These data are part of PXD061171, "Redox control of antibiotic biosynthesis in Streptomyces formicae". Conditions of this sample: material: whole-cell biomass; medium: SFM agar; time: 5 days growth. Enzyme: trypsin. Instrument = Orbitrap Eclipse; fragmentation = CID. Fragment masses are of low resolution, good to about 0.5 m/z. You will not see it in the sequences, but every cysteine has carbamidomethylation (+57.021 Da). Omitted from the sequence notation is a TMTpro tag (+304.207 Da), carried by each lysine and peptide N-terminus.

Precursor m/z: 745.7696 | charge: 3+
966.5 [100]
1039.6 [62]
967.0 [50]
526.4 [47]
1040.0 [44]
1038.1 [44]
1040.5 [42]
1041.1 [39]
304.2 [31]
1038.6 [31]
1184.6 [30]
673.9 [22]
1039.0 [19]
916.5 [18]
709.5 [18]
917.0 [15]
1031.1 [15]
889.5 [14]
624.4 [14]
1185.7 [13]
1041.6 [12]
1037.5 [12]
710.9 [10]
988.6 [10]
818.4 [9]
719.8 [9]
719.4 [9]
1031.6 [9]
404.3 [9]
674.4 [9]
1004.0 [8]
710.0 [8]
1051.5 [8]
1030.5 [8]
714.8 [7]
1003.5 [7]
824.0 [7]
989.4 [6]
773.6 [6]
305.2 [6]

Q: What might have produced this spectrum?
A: VSAGKPVVAGATLGDER
Probability: 0.99
Not ruled out: none

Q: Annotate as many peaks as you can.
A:
| m/z | ion |
|---|---|
| 304.2 | y(2) |
| 404.3 | b(1) |
| 526.4 | b(5)++ |
| 624.4 | b(7)++ |
| 673.9 | b(8)++ |
| 709.5 | b(9)++ |
| 773.6 | b(11)++ |
| 818.4 | y(8) |
| 824.0 | b(12)++ |
| 889.5 | y(9) |
| 916.5 | y(16)++ |
| 966.5 | b(15)++ |
| 988.6 | y(10) |
| 989.4 | y(10) isotope |
| 1031.1 | b(16)++ |
| 1051.5 | b(5) |
| 1184.6 | y(12) |
| 1185.7 | y(12) isotope |